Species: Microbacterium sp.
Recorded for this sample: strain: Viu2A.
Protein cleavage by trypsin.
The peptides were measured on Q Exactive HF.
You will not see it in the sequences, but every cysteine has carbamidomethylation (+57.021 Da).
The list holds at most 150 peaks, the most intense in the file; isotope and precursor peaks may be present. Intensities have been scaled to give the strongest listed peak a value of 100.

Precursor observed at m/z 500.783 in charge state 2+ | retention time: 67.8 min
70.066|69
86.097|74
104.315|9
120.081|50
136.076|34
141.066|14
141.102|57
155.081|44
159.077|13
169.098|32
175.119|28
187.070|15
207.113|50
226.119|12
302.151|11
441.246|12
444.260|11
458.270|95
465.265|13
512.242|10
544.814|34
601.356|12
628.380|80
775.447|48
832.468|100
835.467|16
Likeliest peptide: APGFGIPSVR (0.99)
PTMs: none
Chemical formula: C46H73N13O12
Calculated mass: 999.5502 Da
Share of listed intensity explained: 77%
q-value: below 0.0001
Residues whose order the peaks leave open: G5-I6, P7-V9
Ion assignments: immonium P = 70.07 | immonium L/I = 86.10 | immonium F = 120.08 | a2 = 141.10 | internal PG = 155.08 | b2 = 169.10 | y1 = 175.12 | b3 = 226.12 | internal PGF = 302.15 | y4-NH3 = 441.25 | y4 = 458.27 | y9++ = 465.27 | y6 = 628.38 | y7 = 775.45 | y8 = 832.47